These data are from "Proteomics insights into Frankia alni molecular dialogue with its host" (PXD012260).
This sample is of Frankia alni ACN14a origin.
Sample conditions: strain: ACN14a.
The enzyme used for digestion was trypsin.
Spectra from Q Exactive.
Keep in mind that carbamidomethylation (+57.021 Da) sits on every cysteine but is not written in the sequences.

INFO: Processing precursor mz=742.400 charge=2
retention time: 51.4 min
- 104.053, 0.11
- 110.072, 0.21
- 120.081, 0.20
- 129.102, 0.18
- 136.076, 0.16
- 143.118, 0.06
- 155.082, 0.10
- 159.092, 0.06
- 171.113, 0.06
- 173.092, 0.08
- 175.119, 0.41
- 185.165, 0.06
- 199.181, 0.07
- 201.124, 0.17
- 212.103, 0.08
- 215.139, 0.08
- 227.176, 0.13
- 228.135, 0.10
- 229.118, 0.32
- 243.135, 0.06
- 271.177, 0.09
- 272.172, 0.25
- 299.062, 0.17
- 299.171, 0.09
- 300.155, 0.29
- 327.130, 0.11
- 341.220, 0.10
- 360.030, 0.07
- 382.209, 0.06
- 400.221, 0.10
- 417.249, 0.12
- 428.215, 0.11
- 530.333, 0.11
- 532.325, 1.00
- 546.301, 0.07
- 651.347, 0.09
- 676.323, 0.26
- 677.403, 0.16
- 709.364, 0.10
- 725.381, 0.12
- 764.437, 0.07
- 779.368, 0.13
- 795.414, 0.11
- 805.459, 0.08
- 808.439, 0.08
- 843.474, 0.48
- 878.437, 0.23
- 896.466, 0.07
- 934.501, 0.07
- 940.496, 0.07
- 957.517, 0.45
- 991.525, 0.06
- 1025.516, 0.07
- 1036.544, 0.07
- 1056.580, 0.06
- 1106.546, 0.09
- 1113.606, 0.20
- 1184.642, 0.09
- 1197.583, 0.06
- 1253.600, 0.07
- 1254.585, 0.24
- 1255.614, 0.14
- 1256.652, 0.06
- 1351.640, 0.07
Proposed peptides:
- VEAAGVNPVDPFIR (confidence 99%)
Mods: none | Elemental formula: C67H106N18O20 | Calculated mass: 1482.7831 Da | Intensity explained: 46% | Protein: Oxidoreductase (FRAAL4891, Q0RG57) | Protein positions: 34-47
Fragment assignments: 120.081 is immonium F, 175.119 is y1, 201.124 is a2, 212.103 is internal NP, 228.135 is internal AGV, 229.118 is b2, 271.177 is y2-NH3, 299.171 is internal AAGV, 300.155 is b3, 400.221 is a5, 428.215 is b5, 532.325 is y4, 843.474 is y7, 940.496 is y8-NH3, 957.517 is y8, 1056.580 is y9, 1113.606 is y10, 1184.642 is y11